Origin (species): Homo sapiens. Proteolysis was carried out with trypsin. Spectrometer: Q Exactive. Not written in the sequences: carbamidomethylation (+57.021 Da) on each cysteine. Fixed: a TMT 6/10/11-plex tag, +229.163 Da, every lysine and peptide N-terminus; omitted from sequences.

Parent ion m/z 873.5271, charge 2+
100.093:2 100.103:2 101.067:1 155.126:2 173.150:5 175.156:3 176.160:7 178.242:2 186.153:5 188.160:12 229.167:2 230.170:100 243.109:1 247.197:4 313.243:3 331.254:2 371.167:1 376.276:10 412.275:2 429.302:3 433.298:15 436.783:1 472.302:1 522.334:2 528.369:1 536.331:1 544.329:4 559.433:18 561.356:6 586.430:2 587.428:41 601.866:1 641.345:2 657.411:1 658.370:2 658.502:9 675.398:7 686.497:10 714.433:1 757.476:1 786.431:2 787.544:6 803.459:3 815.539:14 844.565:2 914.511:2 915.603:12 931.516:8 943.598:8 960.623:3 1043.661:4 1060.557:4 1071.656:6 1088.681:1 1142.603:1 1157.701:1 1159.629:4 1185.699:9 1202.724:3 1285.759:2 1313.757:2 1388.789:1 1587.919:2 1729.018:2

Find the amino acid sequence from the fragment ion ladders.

With m/z 873.5271 and charge 2+, the precursor has a neutral mass of 1745.040 Da.

From a start of water plus a proton (19.018), the y ions read from the C-terminal end:
y1 376.276: +357.258 = K(+229.16)
y2 433.298: +57.022 = G
y3 561.356: +128.058 = Q
y4 675.398: +114.042 = N
y5 803.459: +128.061 = Q
y 931.516: +128.057 = possibly Q, or A + G
y 1060.557: +129.041 = E
y 1159.629: +99.072 = V
Step from the final y ion to the whole peptide (MH+): 586.42 = K(+229.16) with the terminal +229.16

From a start of one proton (1.007), the b ions read from the N-terminal end:
b1 587.428: +586.421 = K(+229.16) with the terminal +229.16
b2 686.497: +99.069 = V
b3 815.539: +129.042 = E
b 943.598: +128.059 = possibly Q, or A + G
b 1071.656: +128.058 = Q
b 1185.699: +114.043 = N
b 1313.757: +128.058 = Q
The gap from the last b ion to the whole peptide (MH+, less water) is 414.28, which corresponds to possibly G + K(+229.16)

That gives KVE[gap 128.059]QNQGK; these steps do not settle the rest.

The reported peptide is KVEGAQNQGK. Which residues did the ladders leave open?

128.059: GA, 128.059 by calculation
Total: 1745.040 Da calculated, 1745.040 Da from the precursor.

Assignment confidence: 99%
Ion assignments: [(230.17, "intact tag"), (243.11, "QN internal"), (371.17, "QNQ internal"), (376.28, "y1"), (433.30, "y2"), (472.30, "b5++"), (536.33, "b6++"), (544.33, "y3-NH3"), (559.43, "a1"), (561.36, "y3"), (587.43, "b1"), (658.37, "y4-NH3"), (658.50, "a2"), (675.40, "y4"), (686.50, "b2"), (786.43, "y5-NH3"), (787.54, "a3"), (803.46, "y5"), (815.54, "b3"), (915.60, "a5"), (931.52, "y7"), (943.60, "b5"), (1043.66, "a6"), (1060.56, "y8"), (1071.66, "b6"), (1142.60, "y9-NH3"), (1157.70, "a7"), (1159.63, "y9"), (1185.70, "b7"), (1285.76, "a8"), (1313.76, "b8")]